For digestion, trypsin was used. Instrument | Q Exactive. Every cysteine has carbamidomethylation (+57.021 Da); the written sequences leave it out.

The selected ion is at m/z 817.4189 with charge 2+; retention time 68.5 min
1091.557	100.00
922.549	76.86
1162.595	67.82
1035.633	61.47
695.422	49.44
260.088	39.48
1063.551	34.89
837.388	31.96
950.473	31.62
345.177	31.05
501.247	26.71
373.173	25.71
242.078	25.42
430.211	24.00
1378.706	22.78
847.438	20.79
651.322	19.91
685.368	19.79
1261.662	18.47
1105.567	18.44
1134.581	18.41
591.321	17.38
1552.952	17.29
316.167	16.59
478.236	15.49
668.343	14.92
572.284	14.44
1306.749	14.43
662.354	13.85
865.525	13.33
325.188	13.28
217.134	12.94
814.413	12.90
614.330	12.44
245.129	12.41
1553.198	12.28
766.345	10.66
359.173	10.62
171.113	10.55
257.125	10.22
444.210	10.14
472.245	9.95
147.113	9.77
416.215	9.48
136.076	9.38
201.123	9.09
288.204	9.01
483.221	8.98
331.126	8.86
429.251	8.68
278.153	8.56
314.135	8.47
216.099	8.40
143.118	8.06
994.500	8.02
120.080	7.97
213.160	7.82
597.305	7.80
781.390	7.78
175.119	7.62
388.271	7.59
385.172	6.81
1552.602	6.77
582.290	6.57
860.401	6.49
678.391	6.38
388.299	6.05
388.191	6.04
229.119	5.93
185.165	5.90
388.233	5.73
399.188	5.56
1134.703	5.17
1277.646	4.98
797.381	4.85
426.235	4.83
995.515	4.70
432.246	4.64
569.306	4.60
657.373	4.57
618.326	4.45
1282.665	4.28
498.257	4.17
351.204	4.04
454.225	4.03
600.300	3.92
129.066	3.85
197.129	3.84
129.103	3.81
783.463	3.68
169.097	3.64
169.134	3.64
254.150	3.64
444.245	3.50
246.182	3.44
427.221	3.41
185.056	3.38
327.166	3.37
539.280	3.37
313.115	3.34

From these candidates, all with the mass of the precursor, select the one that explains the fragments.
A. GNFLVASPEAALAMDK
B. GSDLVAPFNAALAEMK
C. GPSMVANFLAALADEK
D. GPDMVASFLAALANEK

Answer: B
Tally of matched b and y ions: 1 for A, 13 for B, 4 for C and 1 for D.

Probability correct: 99%
Ion assignments: 120.080 = immonium F | 129.103 = y1-H2O | 147.113 = y1 | 242.078 = b3-H2O | 260.088 = b3 | 278.153 = y2 | 316.167 = internal-APF | 345.177 = a4 | 359.173 = internal-PFN | 373.173 = b4 | 430.211 = internal-APFN | 444.245 = a5 | 454.225 = b5-H2O | 472.245 = b5 | 478.236 = y4 | 591.321 = y5 | 614.330 = internal-PFNAAL | 662.354 = y6 | 847.438 = y8 | 994.500 = y9 | 1091.557 = y10 | 1162.595 = y11 | 1261.662 = y12
Likely also present: AGQPFALLADFNGSAR (2+, m/z 817.92): 129.066 = b2 | 175.119 = y1 | 257.125 = b3 | 501.247 = b5 | 572.284 = b6 | 651.322 = y6 | 685.368 = b7 | 766.345 = y7 | 837.388 = y8 | 950.473 = y9 | 1063.551 = y10 | 1378.706 = y13